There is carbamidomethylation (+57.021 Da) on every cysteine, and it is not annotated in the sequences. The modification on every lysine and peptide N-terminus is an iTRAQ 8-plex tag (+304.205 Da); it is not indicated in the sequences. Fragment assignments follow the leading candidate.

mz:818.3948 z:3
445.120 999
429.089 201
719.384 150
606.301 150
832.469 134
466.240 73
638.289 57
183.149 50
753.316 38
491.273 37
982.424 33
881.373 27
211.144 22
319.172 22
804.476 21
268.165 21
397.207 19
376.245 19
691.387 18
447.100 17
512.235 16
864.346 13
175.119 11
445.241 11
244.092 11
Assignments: y1 (175.12); y3 (319.17); y4 (466.24); y6 (638.29); y7 (753.32); y8 (881.37); y9 (982.42); b1 (376.25); b2 (491.27); b3 (606.30); b4 (719.38); b5 (832.47); y8-17 (864.35); a4 (691.39); a5 (804.48); PLG internal (268.17); PLGE internal (397.21); PLGED internal (512.24)
Peptide: ADDLLPLGEDQTQDGDFGSR - almost certain, 99%
Molecular formula: C96[13C]7H161N28[15N]O40
Calculated mass: 2452.1661 Da
Precursor error: -1.4 ppm
Share of listed intensity explained: 40%
Cleavages seen: 12 of 19
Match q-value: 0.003
Measured neutral mass: 2452.163 Da
Order not fixed by the main ion series: P6-Q11, G15-D16, G18-S19

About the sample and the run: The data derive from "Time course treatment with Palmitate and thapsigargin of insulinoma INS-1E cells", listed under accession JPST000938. Taxon: Rattus rattus. Protease for the digest: trypsin. The instrument in this experiment was LTQ Orbitrap Velos; ions were fragmented by HCD.